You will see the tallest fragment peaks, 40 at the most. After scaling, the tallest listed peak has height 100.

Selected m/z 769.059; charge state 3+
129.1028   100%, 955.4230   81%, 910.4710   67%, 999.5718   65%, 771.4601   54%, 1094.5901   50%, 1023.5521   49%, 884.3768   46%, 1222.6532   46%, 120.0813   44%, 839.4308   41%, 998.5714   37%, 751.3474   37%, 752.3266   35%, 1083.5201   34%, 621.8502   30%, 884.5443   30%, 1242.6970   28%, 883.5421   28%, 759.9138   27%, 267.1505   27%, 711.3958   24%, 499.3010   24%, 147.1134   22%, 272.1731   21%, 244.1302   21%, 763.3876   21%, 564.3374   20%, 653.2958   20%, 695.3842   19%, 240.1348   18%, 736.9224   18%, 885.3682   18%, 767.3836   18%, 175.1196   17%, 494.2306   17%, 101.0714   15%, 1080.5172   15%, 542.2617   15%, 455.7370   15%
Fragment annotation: 101.07 imm Q, 120.08 imm F, 129.10 y1-H2O, 147.11 y1, 175.12 b3-H2O++, 240.13 b4-NH3++, 455.74 b8++, 494.23 y4, 542.26 y10++, 711.40 b13++, 752.33 y6-H2O, 763.39 precursor-NH3+++, 839.43 b7, 910.47 b8, 955.42 y9, 1023.55 b9, 1083.52 y10, 1094.59 b10, 1222.65 b11
Proposed sequence: RLPEIDDALAQKAGGFESMEK
How sure: high
Other possibilities: nothing close
Modified residues: none
Elemental formula: C99H161N27O34S
Theoretical neutral mass: 2304.1420 Da
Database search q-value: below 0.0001
Source protein: Trigger factor (tig, Q72CE9)
Protein's organism: Nitratidesulfovibrio vulgaris
Residues whose order the peaks leave open: R1-D7, G14-E17, S18-E20
Looks chimeric with: FFDKDLGTIGGIPR/2 at m/z 768.42, with 272.17 y2, 499.30 y5, 653.30 b5, 883.54 y9, 998.57 y10

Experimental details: Species listed for the study: Nitratidesulfovibrio vulgaris str. Hildenborough and Methanococcus maripaludis S2. Sample details: material: whole cells; medium: CCMA medium, anaerobic, 37 °C; time: stationary phase. Protein cleavage by trypsin. Fragmentation by HCD; spectra measured on Orbitrap Exploris 480.